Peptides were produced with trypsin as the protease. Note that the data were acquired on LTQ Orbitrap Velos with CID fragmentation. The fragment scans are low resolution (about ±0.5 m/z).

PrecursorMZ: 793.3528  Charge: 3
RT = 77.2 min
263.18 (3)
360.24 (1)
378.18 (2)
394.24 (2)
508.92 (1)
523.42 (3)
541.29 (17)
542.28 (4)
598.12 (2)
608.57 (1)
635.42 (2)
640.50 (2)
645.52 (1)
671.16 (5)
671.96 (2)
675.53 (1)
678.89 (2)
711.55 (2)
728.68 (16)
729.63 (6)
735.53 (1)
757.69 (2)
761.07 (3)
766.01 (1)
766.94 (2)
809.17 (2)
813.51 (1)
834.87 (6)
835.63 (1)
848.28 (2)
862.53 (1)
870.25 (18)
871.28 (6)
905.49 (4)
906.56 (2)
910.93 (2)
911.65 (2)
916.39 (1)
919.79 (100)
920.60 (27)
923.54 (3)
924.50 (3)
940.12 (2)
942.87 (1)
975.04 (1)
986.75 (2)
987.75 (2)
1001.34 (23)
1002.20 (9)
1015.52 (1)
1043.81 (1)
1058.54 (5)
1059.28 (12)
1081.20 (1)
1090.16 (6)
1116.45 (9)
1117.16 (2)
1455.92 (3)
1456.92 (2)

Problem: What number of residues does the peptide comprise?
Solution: It contains 21 residues.

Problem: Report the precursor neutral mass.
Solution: 2377.037 Da. Working: subtract the proton mass 1.00728 from the m/z, then multiply by 3.

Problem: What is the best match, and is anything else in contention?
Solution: TVEGEHVGERVFDPDAVYDDE
Certainty: 0.99
Alternatives: -

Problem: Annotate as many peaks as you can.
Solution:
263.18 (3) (y2+)
360.24 (1) (none)
378.18 (2) (y3+)
394.24 (2) (none)
508.92 (1) (none)
523.42 (3) (y4-H2O+)
541.29 (17) (y4+)
542.28 (4) (y4+ iso1)
598.12 (2) (none)
608.57 (1) (none)
635.42 (2) (none)
640.50 (2) (y5+)
645.52 (1) (none)
671.16 (5) (b12++)
671.96 (2) (none)
675.53 (1) (none)
678.89 (2) (none)
711.55 (2) (none)
728.68 (16) (b13++)
729.63 (6) (none)
735.53 (1) (none)
757.69 (2) (none)
761.07 (3) (none)
766.01 (1) (none)
766.94 (2) (none)
809.17 (2) (none)
813.51 (1) (none)
834.87 (6) (b15++)
835.63 (1) (none)
848.28 (2) (none)
862.53 (1) (none)
870.25 (18) (b16++)
871.28 (6) (none)
905.49 (4) (y8-H2O+)
906.56 (2) (y8-H2O+ iso1)
910.93 (2) (none)
911.65 (2) (none)
916.39 (1) (none)
919.79 (100) (b17++)
920.60 (27) (none)
923.54 (3) (y8+)
924.50 (3) (none)
940.12 (2) (none)
942.87 (1) (none)
975.04 (1) (none)
986.75 (2) (none)
987.75 (2) (none)
1001.34 (23) (b18++)
1002.20 (9) (none)
1015.52 (1) (none)
1043.81 (1) (none)
1058.54 (5) (b19++)
1059.28 (12) (none)
1081.20 (1) (none)
1090.16 (6) (none)
1116.45 (9) (b20++)
1117.16 (2) (none)
1455.92 (3) (b13+)
1456.92 (2) (b13+ iso1)

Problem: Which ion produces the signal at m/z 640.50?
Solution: Identity of m/z 640.50: y5+ - the last 5 residues (VYDDE), charge 1+.

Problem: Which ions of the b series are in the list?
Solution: b12, b13, b15, b16, b17, b18, b19 and b20.

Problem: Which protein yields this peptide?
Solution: Phosphoribosyl-AMP cyclohydrolase (hisI, A0A8T5BZA1), residues 102 to 122.